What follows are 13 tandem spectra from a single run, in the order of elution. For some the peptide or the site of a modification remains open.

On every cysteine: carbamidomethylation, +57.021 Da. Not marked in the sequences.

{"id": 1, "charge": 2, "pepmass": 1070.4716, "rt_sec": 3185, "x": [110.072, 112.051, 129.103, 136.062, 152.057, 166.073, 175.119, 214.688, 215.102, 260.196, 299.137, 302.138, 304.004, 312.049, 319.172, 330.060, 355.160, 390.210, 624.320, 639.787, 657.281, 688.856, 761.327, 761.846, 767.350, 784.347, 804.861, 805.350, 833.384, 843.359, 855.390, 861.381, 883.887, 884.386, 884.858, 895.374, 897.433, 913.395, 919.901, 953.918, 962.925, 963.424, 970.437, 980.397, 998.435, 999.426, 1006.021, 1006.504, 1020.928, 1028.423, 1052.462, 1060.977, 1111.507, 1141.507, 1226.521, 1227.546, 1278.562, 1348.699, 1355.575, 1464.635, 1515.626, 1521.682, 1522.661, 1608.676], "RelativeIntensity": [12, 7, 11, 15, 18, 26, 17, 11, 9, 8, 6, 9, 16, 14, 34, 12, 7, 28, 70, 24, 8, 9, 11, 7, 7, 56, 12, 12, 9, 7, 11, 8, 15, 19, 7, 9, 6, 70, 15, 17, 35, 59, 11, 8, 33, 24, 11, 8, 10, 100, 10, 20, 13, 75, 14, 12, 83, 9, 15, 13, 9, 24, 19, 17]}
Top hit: VDSAGTSGWHIDECPHAGSR with an M+1 precursor, very strong
Chemical formula: C88H131N29O32S
Bonds covered: 16 of 19
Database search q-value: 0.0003
Protein's organism: Helicobacter cinaedi
Fragment assignments:
175.119,y1
319.172,y3
390.210,y4
624.320,y6
784.347,y7
913.395,y8
1028.423,y9
1141.507,y10
1278.562,y11
639.787,y11++
1464.635,y12
1521.682,y13
761.327,y13++
1608.676,y14
804.861,y14++
855.390,y15++
883.887,y16++
962.925,y18++
215.102,b2
302.138,b3
861.381,b9
998.435,b10
1111.507,b11
1226.521,b12
1355.575,b13
1515.626,b14
895.374,y8-H2O
953.918,y18-H2O++
355.160,b4-H2O
657.281,b8-H2O
843.359,b9-H2O
833.384,a9
970.437,a10
1060.977,parent-H2O++
110.072,imm H
884.386,y16++ isotope
963.424,y18++ isotope

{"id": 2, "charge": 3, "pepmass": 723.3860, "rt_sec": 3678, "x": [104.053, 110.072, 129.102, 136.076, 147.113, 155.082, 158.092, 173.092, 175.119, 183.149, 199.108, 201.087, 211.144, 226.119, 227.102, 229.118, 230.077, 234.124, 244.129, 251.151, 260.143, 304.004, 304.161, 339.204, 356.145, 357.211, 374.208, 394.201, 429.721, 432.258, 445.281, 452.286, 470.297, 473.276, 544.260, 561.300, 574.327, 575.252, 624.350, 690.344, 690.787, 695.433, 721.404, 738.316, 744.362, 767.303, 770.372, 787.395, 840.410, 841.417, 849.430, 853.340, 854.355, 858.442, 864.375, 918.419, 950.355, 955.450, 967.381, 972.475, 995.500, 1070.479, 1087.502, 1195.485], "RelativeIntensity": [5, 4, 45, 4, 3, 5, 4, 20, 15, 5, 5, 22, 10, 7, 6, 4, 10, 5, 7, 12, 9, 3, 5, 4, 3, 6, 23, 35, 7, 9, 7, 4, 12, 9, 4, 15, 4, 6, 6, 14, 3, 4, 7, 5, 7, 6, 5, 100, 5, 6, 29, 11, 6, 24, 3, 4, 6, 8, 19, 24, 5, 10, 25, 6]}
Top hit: IDKIPLYNSQHHFISQAR with an M+1 precursor, very strong
Chemical formula: C98H151N29O27
Bonds covered: 10 of 17
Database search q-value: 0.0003
Protein's organism: Helicobacter cinaedi
Fragment assignments:
175.119,y1
374.208,y3
574.327,y5
721.404,y6
858.442,y7
995.500,y8
744.362,y12++
849.430,y14++
229.118,b2
357.211,b3
470.297,b4
158.092,y1-NH3
841.417,y7-NH3
840.410,y14-H2O++
339.204,b3-H2O
452.286,b4-H2O
110.072,imm H
136.076,imm Y

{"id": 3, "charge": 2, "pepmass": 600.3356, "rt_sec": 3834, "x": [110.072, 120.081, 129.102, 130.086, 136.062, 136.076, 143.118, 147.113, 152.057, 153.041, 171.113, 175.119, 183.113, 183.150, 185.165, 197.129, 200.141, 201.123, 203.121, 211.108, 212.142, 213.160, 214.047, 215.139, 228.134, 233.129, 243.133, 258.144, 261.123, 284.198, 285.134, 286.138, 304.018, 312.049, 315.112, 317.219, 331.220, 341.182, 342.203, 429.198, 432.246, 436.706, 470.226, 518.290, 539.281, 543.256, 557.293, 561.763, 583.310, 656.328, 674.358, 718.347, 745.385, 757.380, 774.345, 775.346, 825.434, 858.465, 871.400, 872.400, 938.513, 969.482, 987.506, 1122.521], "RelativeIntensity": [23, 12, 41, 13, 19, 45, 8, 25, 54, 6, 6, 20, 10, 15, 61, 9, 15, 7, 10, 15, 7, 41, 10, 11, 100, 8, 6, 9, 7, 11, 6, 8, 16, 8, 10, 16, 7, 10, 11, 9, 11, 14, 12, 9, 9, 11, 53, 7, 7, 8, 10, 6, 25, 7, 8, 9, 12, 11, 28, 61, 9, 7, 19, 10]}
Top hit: LVEIANQN[+0.9840]GIK, very strong
Chemical formula: C52H90N14O18
Error: +0.7 ppm
Bonds covered: 6 of 10
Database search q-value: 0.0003
Fragment assignments:
147.113,y1
317.219,y3
432.246,y4
745.385,y7
858.465,y8
987.506,y9
213.160,b2
342.203,b3
129.102,y1-H2O
130.086,y1-NH3
185.165,a2
286.138,internal-N[+0.9840]GI

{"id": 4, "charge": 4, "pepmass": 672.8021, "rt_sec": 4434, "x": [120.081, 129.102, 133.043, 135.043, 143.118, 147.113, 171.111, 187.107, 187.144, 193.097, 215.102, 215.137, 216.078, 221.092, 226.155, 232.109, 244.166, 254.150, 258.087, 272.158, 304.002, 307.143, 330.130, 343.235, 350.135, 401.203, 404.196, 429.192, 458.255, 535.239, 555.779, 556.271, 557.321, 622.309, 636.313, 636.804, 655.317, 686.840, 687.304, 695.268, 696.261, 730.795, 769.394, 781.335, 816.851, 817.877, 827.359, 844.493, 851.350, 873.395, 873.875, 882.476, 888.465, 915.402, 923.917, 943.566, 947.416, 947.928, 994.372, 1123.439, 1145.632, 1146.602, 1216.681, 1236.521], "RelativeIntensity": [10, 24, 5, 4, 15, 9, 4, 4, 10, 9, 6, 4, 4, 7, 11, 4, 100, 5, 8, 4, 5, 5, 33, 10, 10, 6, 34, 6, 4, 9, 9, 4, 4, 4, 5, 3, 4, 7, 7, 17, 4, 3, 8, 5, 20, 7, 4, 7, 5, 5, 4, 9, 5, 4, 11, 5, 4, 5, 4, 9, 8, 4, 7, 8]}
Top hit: KCVM[+15.9949]PDTRPGITFDSDGVCMPCK with an M+1 precursor, strong
Chemical formula: C110H179N31O37S5
Bonds covered: 10 of 22
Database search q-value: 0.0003
Fragment assignments:
147.113,y1
307.143,y2
404.196,y3
695.268,y5
851.350,y7
535.239,b4
636.313,b11++
686.840,b12++
817.877,b14++
947.416,b17++
129.102,y1-H2O
120.081,imm F
133.043,imm C(cam)

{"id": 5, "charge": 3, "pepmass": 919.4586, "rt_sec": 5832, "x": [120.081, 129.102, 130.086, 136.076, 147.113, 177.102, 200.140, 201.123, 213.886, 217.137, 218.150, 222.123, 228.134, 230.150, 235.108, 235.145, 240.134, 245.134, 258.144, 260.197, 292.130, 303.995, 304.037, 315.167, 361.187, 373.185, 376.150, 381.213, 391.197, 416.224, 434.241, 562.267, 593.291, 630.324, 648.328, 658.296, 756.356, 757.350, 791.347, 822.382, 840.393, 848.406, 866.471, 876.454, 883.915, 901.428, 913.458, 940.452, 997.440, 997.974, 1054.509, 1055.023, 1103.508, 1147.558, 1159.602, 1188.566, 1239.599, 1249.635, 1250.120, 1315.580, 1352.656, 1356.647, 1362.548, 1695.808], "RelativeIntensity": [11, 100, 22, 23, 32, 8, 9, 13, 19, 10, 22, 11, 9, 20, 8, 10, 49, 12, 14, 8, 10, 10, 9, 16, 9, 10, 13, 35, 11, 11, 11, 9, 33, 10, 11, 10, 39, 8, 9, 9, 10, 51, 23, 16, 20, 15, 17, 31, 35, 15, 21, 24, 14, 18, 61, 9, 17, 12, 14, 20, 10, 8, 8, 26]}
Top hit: EKGFSVIDLAPQDTQRVDYPDYAK with an M+1 precursor, very strong
Chemical formula: C123H187N31O41
Bonds covered: 13 of 23
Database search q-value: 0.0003
Protein's organism: Helicobacter cinaedi
Fragment assignments:
147.113,y1
218.150,y2
381.213,y3
593.291,y5
756.356,y6
1695.808,y14
848.406,y14++
883.915,y15++
940.452,y16++
997.974,y17++
1054.509,y18++
1147.558,y20++
1249.635,y22++
258.144,b2
315.167,b3
648.328,b6
876.454,b8
129.102,y1-H2O
130.086,y1-NH3
200.140,y2-H2O
201.123,y2-NH3
791.347,y13-NH3++
240.134,b2-H2O
630.324,b6-H2O
230.150,a2
913.458,parent-NH3+++
235.108,internal-FS
292.130,internal-GFS
376.150,internal-DYP
391.197,internal-GFSV
120.081,imm F
136.076,imm Y

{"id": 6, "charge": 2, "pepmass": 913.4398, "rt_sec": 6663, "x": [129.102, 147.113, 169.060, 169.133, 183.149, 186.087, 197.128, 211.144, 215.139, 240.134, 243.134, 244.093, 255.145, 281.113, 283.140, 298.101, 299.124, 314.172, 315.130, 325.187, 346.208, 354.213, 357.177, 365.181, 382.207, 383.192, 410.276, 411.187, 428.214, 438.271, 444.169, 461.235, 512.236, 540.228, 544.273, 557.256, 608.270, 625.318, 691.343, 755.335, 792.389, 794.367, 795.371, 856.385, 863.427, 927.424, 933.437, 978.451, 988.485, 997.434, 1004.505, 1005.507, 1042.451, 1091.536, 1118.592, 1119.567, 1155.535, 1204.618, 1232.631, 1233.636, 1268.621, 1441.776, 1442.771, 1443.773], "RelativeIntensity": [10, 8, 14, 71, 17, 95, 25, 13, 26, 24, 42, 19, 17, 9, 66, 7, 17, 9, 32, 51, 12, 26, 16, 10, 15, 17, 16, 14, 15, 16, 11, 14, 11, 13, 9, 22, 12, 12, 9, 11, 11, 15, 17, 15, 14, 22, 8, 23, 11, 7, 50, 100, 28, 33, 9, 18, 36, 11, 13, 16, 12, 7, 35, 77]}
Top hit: LEANEILDATFM[+15.9949]DAQK with an M+1 precursor, very strong
Chemical formula: C78H125N19O29S
Bonds covered: 13 of 15
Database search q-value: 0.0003
Fragment assignments:
147.113,y1
346.208,y3
461.235,y4
608.270,y5
755.335,y6
856.385,y7
927.424,y8
1042.451,y9
1155.535,y10
1268.621,y11
243.134,b2
314.172,b3
428.214,b4
557.256,b5
129.102,y1-H2O
544.273,y5-CH4SO
691.343,y6-CH4SO
792.389,y7-CH4SO
863.427,y8-CH4SO
978.451,y9-CH4SO
1091.536,y10-CH4SO
1204.618,y11-CH4SO
411.187,b4-NH3
540.228,b5-NH3
215.139,a2
315.130,internal-EAN
357.177,internal-NEI
444.169,internal-EANE

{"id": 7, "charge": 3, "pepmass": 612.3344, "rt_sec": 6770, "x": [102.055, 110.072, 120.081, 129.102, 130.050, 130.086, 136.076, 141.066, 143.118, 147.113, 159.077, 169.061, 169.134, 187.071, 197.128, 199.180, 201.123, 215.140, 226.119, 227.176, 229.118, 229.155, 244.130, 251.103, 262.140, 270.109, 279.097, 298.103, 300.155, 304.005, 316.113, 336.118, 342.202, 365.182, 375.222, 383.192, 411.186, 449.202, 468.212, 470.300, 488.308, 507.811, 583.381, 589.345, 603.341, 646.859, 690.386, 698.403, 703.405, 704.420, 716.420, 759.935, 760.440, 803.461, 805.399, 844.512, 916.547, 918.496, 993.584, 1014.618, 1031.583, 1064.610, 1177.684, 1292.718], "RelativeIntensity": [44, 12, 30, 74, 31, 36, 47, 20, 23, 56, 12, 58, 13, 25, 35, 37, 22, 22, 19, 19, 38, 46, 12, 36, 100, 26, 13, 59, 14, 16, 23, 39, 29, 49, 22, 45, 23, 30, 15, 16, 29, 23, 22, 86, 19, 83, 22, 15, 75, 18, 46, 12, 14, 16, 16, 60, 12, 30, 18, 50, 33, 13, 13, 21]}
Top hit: EGEIIDYGIKLDIIDK with an M+1 precursor, very strong
Chemical formula: C83H136N18O28
Bonds covered: 13 of 15
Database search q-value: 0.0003
Protein's organism: Helicobacter cinaedi
Fragment assignments:
147.113,y1
262.140,y2
375.222,y3
488.308,y4
603.341,y5
716.420,y6
844.512,y7
1014.618,y9
507.811,y9++
1177.684,y10
589.345,y10++
1292.718,y11
646.859,y11++
703.405,y12++
759.935,y13++
187.071,b2
316.113,b3
129.102,y1-H2O
130.086,y1-NH3
244.130,y2-H2O
470.300,y4-H2O
698.403,y6-H2O
169.061,b2-H2O
298.103,b3-H2O
411.186,b4-H2O
102.055,a1
159.077,a2
199.180,internal-II-CO
201.123,internal-ID-CO
227.176,internal-II
229.118,internal-ID
251.103,internal-DY-CO
279.097,internal-DY
300.155,internal-GEI
336.118,internal-DYG
342.202,internal-IID
449.202,internal-IDYG
136.076,imm Y
760.440,y13++ isotope

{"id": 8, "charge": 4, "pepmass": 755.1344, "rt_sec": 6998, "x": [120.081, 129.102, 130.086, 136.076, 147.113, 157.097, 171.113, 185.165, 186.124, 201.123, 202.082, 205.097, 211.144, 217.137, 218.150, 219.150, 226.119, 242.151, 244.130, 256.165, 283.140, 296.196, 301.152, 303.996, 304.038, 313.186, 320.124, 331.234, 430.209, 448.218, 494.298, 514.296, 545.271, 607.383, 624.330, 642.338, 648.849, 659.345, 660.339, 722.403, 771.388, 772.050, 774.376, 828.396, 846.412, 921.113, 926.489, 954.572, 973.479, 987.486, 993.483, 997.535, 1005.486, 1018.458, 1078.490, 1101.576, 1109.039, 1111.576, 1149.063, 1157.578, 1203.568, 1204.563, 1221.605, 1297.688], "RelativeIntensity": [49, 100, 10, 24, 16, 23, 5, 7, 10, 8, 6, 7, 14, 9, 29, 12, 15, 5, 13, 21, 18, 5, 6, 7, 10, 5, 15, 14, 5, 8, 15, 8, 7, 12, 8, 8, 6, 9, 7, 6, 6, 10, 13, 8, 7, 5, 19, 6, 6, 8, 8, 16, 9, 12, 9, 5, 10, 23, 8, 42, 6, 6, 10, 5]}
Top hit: VGVFGDKPPFGFIDEN[+0.9840]GKNAGFDIYIAK with an M+1 precursor, strong
Chemical formula: C142H206N32O41
Bonds covered: 17 of 27
Fragment assignments:
147.113,y1
218.150,y2
331.234,y3
494.298,y4
607.383,y5
722.403,y6
926.489,y8
997.535,y9
1111.576,y10
648.849,y12++
828.396,y15++
1109.039,y20++
1157.578,y21++
772.050,y21+++
1221.605,y22++
921.113,y25+++
157.097,b2
256.165,b3
1101.576,b11
130.086,y1-NH3
201.123,y2-NH3
1149.063,y21-NH3++
129.102,a2
186.124,internal-GK
205.097,internal-FG
244.130,internal-DK
301.152,internal-GDK
320.124,internal-FGD
448.218,internal-FGDK
120.081,imm F
136.076,imm Y

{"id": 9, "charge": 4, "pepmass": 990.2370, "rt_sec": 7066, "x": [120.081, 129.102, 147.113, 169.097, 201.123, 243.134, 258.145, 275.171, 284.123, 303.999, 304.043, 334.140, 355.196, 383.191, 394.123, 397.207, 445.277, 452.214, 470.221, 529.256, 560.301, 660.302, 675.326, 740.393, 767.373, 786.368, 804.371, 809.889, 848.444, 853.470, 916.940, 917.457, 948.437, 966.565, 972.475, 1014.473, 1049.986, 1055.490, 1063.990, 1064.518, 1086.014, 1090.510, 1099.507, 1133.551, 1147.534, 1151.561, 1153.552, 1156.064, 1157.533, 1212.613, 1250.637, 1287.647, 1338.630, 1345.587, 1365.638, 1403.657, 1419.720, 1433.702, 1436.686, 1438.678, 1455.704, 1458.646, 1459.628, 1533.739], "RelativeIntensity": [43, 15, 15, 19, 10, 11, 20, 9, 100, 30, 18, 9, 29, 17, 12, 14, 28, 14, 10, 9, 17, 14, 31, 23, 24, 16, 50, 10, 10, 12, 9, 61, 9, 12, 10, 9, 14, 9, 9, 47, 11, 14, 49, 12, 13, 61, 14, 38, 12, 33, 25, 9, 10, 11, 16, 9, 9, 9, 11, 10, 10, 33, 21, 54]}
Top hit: LSN[+0.9840]GGVMIFGHDDNPKETGGVAILPADVSFLEDDGLQK with an M+1 precursor, strong
Chemical formula: C173H270N44O60S
Bonds covered: 21 of 37
Fragment assignments:
147.113,y1
275.171,y2
445.277,y4
560.301,y5
675.326,y6
804.371,y7
917.457,y8
1064.518,y9
1151.561,y10
1250.637,y11
1365.638,y12
1436.686,y13
1533.739,y14
767.373,y14++
201.123,b2
529.256,b6
660.302,b7
1458.646,b14
1014.473,b20++
1063.990,b21++
1099.507,b22++
1156.064,b23++
129.102,y1-H2O
258.145,y2-NH3
786.368,y7-H2O
1133.551,y10-H2O
948.437,b18-H2O++
1055.490,b21-NH3++
1090.510,b22-H2O++
1147.534,b23-NH3++
1287.647,b26-H2O++
1438.678,b29-NH3++
169.097,internal-PA
243.134,internal-LE
284.123,internal-PAD
355.196,internal-PKE
383.191,internal-PADV
397.207,internal-LPAD
470.221,internal-PADVS
120.081,imm F

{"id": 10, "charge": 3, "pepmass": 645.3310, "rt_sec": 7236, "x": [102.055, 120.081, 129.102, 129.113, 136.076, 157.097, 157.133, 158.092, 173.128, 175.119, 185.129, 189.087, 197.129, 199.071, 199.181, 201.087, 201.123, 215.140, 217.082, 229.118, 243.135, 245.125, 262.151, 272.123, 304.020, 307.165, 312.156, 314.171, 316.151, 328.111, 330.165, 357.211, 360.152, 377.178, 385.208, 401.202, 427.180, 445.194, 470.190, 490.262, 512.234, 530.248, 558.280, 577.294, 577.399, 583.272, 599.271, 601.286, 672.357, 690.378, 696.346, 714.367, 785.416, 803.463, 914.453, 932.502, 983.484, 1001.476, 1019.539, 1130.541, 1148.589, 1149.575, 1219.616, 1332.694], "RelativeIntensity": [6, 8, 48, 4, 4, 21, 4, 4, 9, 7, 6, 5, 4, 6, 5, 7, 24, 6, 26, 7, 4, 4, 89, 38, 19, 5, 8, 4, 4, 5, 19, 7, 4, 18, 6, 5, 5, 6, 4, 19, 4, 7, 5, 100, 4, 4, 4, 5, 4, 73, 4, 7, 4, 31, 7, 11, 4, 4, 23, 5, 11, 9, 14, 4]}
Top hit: GVDISELAESEILSIDSR with an M+1 precursor, very strong
Chemical formula: C81H137N21O33
Bonds covered: 15 of 17
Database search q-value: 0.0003
Protein's organism: Helicobacter cinaedi
Fragment assignments:
175.119,y1
262.151,y2
377.178,y3
490.262,y4
577.294,y5
690.378,y6
803.463,y7
932.502,y8
1019.539,y9
1148.589,y10
1219.616,y11
1332.694,y12
157.097,b2
272.123,b3
385.208,b4
601.286,b6
714.367,b7
914.453,b9
1001.476,b10
158.092,y1-NH3
245.125,y2-NH3
360.152,y3-NH3
583.272,b6-H2O
129.102,a2
357.211,a4
157.133,internal-LA-CO
173.128,internal-IS-CO
185.129,internal-LA
189.087,internal-SE-CO
199.071,internal-SE-H2O
201.087,internal-AE
201.123,internal-IS
215.140,internal-EL-CO
217.082,internal-SE
229.118,internal-DI
243.135,internal-EL
312.156,internal-ISE-H2O
314.171,internal-ELA
316.151,internal-DIS
330.165,internal-ISE
401.202,internal-SELA
445.194,internal-DISE
102.055,imm E
129.113,imm R

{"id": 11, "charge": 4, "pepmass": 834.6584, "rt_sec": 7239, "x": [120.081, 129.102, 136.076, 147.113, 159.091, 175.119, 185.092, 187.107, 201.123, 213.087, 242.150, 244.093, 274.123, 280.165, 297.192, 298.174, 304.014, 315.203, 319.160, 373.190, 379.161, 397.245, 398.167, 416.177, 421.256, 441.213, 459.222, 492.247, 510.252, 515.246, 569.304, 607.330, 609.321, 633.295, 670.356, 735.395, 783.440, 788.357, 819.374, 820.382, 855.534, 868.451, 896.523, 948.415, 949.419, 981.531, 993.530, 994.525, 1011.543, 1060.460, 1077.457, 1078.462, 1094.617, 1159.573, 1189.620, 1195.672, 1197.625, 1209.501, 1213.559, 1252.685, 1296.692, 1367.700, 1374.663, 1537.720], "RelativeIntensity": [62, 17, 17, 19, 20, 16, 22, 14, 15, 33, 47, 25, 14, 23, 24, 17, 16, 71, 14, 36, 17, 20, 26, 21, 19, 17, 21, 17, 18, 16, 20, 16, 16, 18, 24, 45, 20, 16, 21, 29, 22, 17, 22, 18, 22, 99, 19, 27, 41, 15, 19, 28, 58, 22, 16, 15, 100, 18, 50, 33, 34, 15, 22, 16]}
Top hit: DQTAVCLLPDPSIVWTYSQYQSTHLDPAK with an M+2 precursor, strong
Chemical formula: C149H225N37O48S
Bonds covered: 10 of 28
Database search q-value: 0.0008
Protein's organism: Helicobacter cinaedi
Fragment assignments:
147.113,y1
315.203,y3
868.451,y8
1159.573,y10
1374.663,y12
1537.720,y13
244.093,b2
416.177,b4
515.246,b5
788.357,b7
129.102,y1-H2O
201.123,y2-NH3
297.192,y3-H2O
298.174,y3-NH3
398.167,b4-H2O
373.190,internal-VCL
379.161,internal-YSQ
397.245,internal-PSIV
510.252,internal-PDPSI
609.321,internal-PDPSIV
136.076,imm Y
159.091,imm W

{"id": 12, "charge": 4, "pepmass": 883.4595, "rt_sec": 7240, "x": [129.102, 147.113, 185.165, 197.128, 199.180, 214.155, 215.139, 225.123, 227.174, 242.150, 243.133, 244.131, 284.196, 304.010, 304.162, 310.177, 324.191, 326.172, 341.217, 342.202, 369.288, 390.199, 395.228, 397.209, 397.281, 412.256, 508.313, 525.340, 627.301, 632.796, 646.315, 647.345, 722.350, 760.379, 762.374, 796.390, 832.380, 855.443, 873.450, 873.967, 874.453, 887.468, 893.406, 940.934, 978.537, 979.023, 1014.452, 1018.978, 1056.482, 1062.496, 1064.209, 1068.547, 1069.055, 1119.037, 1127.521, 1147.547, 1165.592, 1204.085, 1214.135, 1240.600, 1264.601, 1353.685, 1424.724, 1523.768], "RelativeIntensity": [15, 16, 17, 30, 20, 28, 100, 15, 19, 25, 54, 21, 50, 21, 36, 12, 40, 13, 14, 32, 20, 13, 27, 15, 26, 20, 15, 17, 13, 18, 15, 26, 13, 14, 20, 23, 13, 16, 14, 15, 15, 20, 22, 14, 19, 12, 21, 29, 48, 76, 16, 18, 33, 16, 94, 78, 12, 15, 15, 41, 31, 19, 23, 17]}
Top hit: EIVLCSPAPHNELNPLLLAALHLCNITESYK with an M+1 precursor, very weak; else EIVLCSPAPHN[+0.9840]ELNPLLLAALHLCNITESYK, very weak; else EIVLCSPAPHNELN[+0.9840]PLLLAALHLCNITESYK, very weak
Protein's organism: Helicobacter cinaedi
Fragment assignments (first sequence):
147.113,y1
310.177,y2
397.209,y3
627.301,y5
1014.452,y8
1127.521,y9
1264.601,y10
632.796,y10++
760.379,y13++
873.450,y15++
978.537,y17++
887.468,y23+++
243.133,b2
342.202,b3
129.102,y1-H2O
225.123,b2-H2O
324.191,b3-H2O
722.350,b13-NH3++
1068.547,b20-NH3++
215.139,a2
1069.055,b20-NH3++ isotope

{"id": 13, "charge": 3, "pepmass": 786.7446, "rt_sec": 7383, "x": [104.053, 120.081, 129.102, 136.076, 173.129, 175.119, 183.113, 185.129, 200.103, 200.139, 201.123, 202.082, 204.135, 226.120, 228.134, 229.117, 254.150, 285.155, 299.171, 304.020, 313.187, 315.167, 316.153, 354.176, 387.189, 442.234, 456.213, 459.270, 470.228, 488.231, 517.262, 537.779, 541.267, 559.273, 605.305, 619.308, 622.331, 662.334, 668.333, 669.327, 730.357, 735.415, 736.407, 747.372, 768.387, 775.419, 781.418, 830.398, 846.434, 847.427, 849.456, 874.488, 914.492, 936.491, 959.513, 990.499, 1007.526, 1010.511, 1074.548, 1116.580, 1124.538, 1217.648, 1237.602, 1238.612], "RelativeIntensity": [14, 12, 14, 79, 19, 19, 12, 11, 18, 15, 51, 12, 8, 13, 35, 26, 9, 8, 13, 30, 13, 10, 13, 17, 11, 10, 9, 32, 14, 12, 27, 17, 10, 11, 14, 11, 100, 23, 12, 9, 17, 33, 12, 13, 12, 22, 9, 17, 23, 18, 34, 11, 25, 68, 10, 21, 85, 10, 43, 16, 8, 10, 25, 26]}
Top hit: INFDKEVIDYIASNIYGNIR with an M+1 precursor, very strong
Chemical formula: C107H165N27O33
Bonds covered: 13 of 19
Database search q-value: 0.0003
Protein's organism: Helicobacter cinaedi
Fragment assignments:
175.119,y1
459.270,y4
622.331,y5
735.415,y6
849.456,y7
936.491,y8
1007.526,y9
228.134,b2
747.372,b6
846.434,b7
959.513,b8
1074.548,b9
537.779,b9++
1237.602,b10
619.308,b10++
605.305,y5-NH3
990.499,y9-NH3
200.139,a2
185.129,internal-IA
201.123,internal-EV-CO
202.082,internal-SN
229.117,internal-EV
285.155,internal-GNI
315.167,internal-SNI
120.081,imm F
136.076,imm Y
1238.612,b10 isotope

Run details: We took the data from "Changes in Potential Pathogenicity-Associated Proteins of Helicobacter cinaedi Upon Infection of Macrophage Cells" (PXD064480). The origin of the sample is Helicobacter cinaedi CCUG 18818 = ATCC BAA-847. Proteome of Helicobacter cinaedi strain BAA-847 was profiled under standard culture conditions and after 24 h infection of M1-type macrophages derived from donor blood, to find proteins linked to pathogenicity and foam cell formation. Sample conditions: strain: ATCC BAA-847. The peptides result from digestion with trypsin. Instrument for these spectra: Q Exactive HF.